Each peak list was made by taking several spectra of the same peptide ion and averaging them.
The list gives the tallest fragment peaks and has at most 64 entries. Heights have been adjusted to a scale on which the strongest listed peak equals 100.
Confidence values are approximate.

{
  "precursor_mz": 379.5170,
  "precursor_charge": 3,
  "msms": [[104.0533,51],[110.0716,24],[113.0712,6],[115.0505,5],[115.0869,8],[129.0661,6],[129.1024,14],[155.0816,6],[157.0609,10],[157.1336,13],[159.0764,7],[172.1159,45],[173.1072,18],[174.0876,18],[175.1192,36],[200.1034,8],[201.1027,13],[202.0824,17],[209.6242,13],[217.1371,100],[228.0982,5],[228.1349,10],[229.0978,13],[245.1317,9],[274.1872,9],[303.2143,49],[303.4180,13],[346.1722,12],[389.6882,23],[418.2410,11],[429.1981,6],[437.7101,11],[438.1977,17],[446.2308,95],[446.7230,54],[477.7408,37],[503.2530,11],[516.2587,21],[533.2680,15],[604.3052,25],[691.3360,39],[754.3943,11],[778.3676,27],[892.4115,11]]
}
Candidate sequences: {"MINSSADDKR": "99%"}
Monoisotopic mass: 1135.5292 Da | Intensity explained: 53% | Cleavages seen: 9 of 9
Peak assignments:
217.1371 → a2
104.0533 → immonium M
303.2143 → y2
691.3360 → y6
175.1192 → y1
778.3676 → y7
604.3052 → y5
389.6882 → y7²⁺
174.0876 → internal-NS-CO
202.0824 → internal-NS
438.1977 → y8-NH3²⁺
533.2680 → y4
209.6242 → y3²⁺
346.1722 → y6²⁺
503.2530 → y9²⁺
892.4115 → y8
418.2410 → y3
228.1349 → internal-IN
245.1317 → b2
159.0764 → internal-SA

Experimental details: Taxonomy: Escherichia coli. Fragmented using HCD.